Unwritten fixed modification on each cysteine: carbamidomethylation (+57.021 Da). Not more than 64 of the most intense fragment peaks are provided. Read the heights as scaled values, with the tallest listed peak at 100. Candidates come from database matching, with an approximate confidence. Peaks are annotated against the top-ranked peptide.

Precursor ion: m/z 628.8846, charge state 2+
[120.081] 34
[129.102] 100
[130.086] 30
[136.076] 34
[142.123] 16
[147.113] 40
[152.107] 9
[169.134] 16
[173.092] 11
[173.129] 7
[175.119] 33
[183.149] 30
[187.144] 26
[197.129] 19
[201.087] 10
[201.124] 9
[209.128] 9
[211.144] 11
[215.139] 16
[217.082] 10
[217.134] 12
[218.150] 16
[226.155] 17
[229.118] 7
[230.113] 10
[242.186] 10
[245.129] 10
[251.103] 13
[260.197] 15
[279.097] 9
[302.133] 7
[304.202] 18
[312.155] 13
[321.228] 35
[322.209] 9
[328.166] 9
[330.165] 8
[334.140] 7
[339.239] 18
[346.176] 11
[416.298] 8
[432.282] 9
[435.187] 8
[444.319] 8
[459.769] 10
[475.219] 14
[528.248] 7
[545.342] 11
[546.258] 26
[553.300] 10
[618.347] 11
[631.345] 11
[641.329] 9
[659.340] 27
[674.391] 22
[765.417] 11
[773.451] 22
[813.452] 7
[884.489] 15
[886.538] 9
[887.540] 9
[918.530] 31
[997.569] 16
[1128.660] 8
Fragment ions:
m/z 120.08: immonium F
m/z 129.10: y1-H2O
m/z 130.09: y1-NH3
m/z 147.11: y1
m/z 209.13: b2-NH3
m/z 226.16: b2
m/z 242.19: y2-H2O
m/z 260.20: y2
m/z 302.13: int(TEA)
m/z 321.23: b3-H2O
m/z 322.21: b3-NH3
m/z 328.17: int(PFT-H2O)
m/z 339.24: b3
m/z 346.18: int(PFT)
m/z 444.32: y4
m/z 459.77: y8 2+
m/z 475.22: int(PFTE)
m/z 546.26: int(PFTEA)
m/z 659.34: int(PFTEAL)
m/z 813.45: b7
m/z 884.49: b8
m/z 918.53: y8
m/z 997.57: b9
m/z 1128.66: y10
Rank 1: KPLPFTEALIK (99%)
Mods: none | Molecular formula: C61H101N13O15 | Theoretical neutral mass: 1255.7540 Da | Mass error: +0.5 ppm | Share of listed intensity explained: 48% | Bonds covered: 7 of 10 | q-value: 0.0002
Another precursor seems to contribute: EALKEPVTQIVEEIKR, 3+, precursor 628.03. Ions: y1 175.12, b2 201.09, y3 416.30, y4 545.34, y6 773.45, y7 886.54

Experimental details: Organism(s): Treponema denticola ATCC 35405. Sample conditions: strain: ATCC 35405. The proteins underwent trypsin digestion. The mass spectrometer used for acquisition was Q Exactive.